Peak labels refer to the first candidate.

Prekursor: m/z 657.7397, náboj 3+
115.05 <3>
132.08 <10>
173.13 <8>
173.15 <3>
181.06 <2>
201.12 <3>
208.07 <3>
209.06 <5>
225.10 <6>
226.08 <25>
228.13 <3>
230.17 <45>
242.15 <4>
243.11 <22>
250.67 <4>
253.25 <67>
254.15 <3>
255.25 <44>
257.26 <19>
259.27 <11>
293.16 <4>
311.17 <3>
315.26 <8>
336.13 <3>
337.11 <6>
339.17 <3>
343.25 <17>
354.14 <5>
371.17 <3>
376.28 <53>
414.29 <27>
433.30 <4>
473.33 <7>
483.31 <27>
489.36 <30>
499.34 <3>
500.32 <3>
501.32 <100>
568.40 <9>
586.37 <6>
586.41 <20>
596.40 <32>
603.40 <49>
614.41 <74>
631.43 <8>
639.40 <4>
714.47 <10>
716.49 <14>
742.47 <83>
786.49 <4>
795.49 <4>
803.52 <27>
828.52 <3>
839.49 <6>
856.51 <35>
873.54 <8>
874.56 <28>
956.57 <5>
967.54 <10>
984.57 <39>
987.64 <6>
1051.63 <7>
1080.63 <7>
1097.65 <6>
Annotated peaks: y1 +K[+229.1629] at 376.28, y2 +L at 489.36, y3 +N at 603.40, y4 +L at 716.49, y5 +S at 803.52, y6 +A at 874.56, y7 +L at 987.64, b1 +[+229.1629]-I at 343.25, b2 +A at 414.29, b3 +S at 501.32, b4 +I at 614.41, b5 +Q at 742.47, b6 +N at 856.51, b7 +Q at 984.57, b8 +L at 1097.65, y3-NH3 at 586.37, y5-NH3 at 786.49, b3-H2O at 483.31, b4-H2O at 596.40, b6-NH3 at 839.49, b7-NH3 at 967.54, b8-NH3 at 1080.63, a1 at 315.26, a3 at 473.33, a4 at 586.41, a5 at 714.47, a6 at 828.52, a7 at 956.57, int SI-CO at 173.13, int SI at 201.12, int LN at 228.13, int IQ at 242.15, int QN at 243.11, int QNQ at 371.17, intact tag at 230.17
First choice: [+229.1629]-IASIQNQLASLNLK[+229.1629] - confident
Chemical formula: C82[13C]8H157N21[15N]2O25
Precursor error: +2.2 ppm
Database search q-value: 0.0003

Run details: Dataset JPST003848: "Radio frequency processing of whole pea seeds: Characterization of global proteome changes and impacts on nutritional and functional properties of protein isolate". The biological source of the sample is Lathyrus oleraceus subsp. oleraceus. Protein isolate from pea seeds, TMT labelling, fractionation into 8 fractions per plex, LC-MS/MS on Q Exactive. Experimental condition: material: seed protein isolate. Cleavage enzyme: trypsin. Instrument = Q Exactive.